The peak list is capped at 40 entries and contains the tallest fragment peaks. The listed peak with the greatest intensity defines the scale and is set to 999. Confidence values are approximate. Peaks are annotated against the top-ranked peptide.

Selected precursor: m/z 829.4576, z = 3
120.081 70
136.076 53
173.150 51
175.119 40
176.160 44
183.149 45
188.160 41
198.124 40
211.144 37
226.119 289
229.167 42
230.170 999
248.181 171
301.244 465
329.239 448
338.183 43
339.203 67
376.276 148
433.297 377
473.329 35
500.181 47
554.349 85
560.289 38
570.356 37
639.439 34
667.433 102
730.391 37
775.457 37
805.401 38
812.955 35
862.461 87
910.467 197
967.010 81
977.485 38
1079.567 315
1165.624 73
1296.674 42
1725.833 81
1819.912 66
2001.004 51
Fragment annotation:
- immonium F, 120.081
- int LP-28, 183.149
- int PQ-28, 198.124
- int LP, 211.144
- int PQ, 226.119
- intact tag, 230.170
- a(1), 301.244
- b(1), 329.239
- int PQL, 339.203
- y(1), 376.276
- y(2), 433.297
- b(3), 554.349
- a(4), 639.439
- b(4), 667.433
- y(11)^2, 805.401
- b(12)^2, 812.955
- y(5), 862.461
- y(13)^2, 910.467
- y(14)^2, 967.010
- y(6), 977.485
- y(16)^2, 1079.567
Best candidate: (tmt)-VPQLPITNFNRDWQDGK(tmt), very high
PTMs: a TMT 6/10/11-plex tag on the N-terminus and a TMT 6/10/11-plex tag on K17; Matched intensity: 80%; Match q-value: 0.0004; Observed mass: 2485.351 Da

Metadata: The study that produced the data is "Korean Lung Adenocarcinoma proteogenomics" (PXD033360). Taxon: Homo sapiens. Sample conditions: material: lung tissue; clinical group: never-smoker lung adenocarcinoma without EGFR or ALK alteration; extract: tryptic peptides, high-pH reversed-phase fraction, global proteome; fraction: 18. The sample was digested using trypsin. The spectra come from Q Exactive, and fragmentation was by HCD.